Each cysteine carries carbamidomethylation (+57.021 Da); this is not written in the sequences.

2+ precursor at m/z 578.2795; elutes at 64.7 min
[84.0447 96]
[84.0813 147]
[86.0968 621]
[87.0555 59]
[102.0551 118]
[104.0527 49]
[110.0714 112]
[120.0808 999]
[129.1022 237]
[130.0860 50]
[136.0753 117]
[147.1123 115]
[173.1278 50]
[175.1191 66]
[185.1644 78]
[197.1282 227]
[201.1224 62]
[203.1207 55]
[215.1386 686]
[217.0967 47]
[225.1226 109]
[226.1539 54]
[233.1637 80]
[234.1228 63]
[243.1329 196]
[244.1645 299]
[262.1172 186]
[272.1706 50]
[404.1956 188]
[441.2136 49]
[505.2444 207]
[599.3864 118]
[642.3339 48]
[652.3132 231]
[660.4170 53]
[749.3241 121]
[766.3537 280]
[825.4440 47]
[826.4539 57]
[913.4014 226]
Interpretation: ELFNFTCPK, probability 99%
Mods: only the fixed ones | Calculated monoisotopic mass: 1154.5430 Da | Intensity explained: 76% | Observed mass: 1154.544 Da
What each peak is:
| m/z | ion |
|---|---|
| 147.11 | y1 |
| 244.16 | y2 |
| 404.20 | y3 |
| 505.24 | y4 |
| 652.31 | y5 |
| 766.35 | y6 |
| 243.13 | b2 |
| 129.10 | y1-H2O |
| 130.09 | y1-NH3 |
| 226.15 | y2-H2O |
| 749.32 | y6-NH3 |
| 225.12 | b2-H2O |
| 102.06 | a1 |
| 215.14 | a2 |
| 234.12 | internal FN-CO |
| 262.12 | internal FN |
| 84.04 | imm(E-H2O) |
| 84.08 | imm(K-NH3) |
| 86.10 | imm(L/I) |
| 87.06 | imm(N) |
| 120.08 | imm(F) |

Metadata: Source species: Nasonia vitripennis. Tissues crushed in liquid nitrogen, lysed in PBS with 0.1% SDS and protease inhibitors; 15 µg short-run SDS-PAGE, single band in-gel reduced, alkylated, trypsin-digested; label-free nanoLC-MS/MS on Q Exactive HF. The digestion used trypsin. The instrument in this experiment was Q Exactive HF.